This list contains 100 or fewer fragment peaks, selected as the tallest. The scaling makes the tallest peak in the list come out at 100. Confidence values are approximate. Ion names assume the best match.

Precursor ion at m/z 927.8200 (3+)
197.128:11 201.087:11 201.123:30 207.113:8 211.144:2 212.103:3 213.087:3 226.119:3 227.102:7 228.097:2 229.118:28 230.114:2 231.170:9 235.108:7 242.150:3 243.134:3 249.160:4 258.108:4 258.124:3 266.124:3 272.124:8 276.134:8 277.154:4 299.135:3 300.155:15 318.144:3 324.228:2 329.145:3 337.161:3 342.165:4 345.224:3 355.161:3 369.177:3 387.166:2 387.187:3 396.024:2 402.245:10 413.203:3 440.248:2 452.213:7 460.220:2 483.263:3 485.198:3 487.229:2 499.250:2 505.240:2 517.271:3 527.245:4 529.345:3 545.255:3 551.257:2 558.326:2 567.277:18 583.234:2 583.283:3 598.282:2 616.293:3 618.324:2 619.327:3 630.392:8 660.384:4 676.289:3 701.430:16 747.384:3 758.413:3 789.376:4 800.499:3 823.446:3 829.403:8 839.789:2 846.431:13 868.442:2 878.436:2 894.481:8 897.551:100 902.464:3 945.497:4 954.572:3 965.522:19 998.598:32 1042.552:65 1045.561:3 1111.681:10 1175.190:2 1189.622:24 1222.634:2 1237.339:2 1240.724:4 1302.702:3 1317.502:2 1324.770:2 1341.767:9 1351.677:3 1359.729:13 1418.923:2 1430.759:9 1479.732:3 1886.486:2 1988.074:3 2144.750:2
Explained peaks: 242.150 internal AGL, 258.108 internal EAG, 266.124 b3, 272.124 internal AEA, 324.228 internal PIL, 329.145 internal AEAG, 337.161 b4, 387.166 internal WAE, 402.245 y3, 413.203 internal PVSE, 483.263 b10^2, 517.271 y4, 558.326 internal PILYA, 660.384 b7, 823.446 b8, 829.403 y7-NH3, 846.431 y7, 894.481 b9, 945.497 y8, 965.522 b10, 1042.552 y9, 1189.622 y10, 1222.634 b12, 1302.702 y11, 1351.677 b13, 1359.729 y12, 1430.759 y13, 1479.732 b15
Likeliest peptide: GHAAPILYAAWAEAGLFPVSELDNLR
Estimated confidence: secure
Matched intensity: 32%; Cleavages seen: 16 of 25; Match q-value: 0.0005; Measured neutral mass: 2780.438 Da; Cleavage: one end was not made by the enzyme

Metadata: The sample was digested using trypsin. These spectra were measured on Q Exactive.